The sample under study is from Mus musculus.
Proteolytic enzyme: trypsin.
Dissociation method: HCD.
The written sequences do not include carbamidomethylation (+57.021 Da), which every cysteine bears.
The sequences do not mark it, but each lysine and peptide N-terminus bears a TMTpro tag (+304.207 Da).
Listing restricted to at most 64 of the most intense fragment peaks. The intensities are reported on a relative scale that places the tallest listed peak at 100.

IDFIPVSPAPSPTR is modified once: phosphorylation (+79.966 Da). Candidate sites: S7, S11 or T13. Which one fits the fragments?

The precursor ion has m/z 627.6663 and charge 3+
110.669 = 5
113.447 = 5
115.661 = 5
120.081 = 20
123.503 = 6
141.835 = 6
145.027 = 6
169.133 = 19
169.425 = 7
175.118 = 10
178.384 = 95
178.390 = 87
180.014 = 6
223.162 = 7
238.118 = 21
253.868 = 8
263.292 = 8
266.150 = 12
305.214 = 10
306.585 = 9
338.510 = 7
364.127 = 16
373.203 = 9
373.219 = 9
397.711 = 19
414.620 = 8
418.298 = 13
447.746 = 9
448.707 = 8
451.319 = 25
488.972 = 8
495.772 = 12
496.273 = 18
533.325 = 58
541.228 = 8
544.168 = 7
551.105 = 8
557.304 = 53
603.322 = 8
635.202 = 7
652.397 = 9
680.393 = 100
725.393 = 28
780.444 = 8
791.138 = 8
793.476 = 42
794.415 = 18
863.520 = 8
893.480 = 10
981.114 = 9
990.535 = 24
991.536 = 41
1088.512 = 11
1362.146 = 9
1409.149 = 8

Ion(s) y5+ at 557.304 and y7+ at 725.393: match for S7, no match for S11. Compatible with y3+ at 373.219, y5+ at 557.304 and y7+ at 725.393: S7. Not compatible: T13. The peptide is IDFIPVS(+79.97)PAPSPTR, with the modification on S7.

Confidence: 99%
Ions assigned:
m/z 680.393: b3+
m/z 533.325: b2+
m/z 557.304: y5+
m/z 793.476: b4+
m/z 725.393: y7+
m/z 990.535: y10-H3PO4+
m/z 120.081: immonium F
m/z 397.711: y8-H3PO4++
m/z 794.415: y8-H3PO4+
m/z 364.127: internal PVS(+79.97)
m/z 418.298: b1+
m/z 266.150: internal PAP
m/z 495.772: y10-H3PO4++
m/z 1088.512: y10+
m/z 305.214: cleaved tag
m/z 893.480: y9-H3PO4+
m/z 175.118: y1+
m/z 652.397: a3+
m/z 373.219: y3+